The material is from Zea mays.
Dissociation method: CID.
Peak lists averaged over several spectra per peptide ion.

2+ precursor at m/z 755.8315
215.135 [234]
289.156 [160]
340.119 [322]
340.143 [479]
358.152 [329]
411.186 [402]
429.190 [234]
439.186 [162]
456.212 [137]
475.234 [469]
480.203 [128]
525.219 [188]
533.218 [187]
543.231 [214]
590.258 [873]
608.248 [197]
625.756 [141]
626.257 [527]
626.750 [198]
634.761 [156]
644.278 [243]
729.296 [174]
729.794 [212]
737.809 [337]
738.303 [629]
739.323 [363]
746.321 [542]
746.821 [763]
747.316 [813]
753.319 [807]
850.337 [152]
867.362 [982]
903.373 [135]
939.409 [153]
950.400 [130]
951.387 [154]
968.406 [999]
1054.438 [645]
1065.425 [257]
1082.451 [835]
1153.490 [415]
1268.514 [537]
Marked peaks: 289.16 -> y2 +NR, 475.23 -> y3 +W, 590.26 -> y4 +D, 753.32 -> y5 +Y, 867.36 -> y6 +N, 968.41 -> y7 +T, 1082.45 -> y8 +N, 1153.49 -> y9 +A, 1268.51 -> y10 +D, 634.76 -> y10 2+, 358.15 -> b3 +ELD, 429.19 -> b4 +A, 543.23 -> b5 +N, 644.28 -> b6 +T, 850.34 -> y6-NH3, 950.40 -> y7-H2O, 951.39 -> y7-NH3, 1065.43 -> y8-NH3, 533.22 -> y8-NH3 2+, 625.76 -> y10-H2O 2+, 340.14 -> b3-H2O, 411.19 -> b4-H2O, 525.22 -> b5-H2O, 903.37 -> b8-H2O, 215.14 -> a2, 746.82 -> prec-H2O 2+, 747.32 -> prec-NH3 2+
Call: ELDANTNYDWNR
Chance of being right: 0.99
PTMs: none | Molecular formula: C64H91N19O24 | Calculated monoisotopic mass: 1509.6484 Da | Matched intensity: 70% | Order not shown by the fragments: E1-L2, N11-R12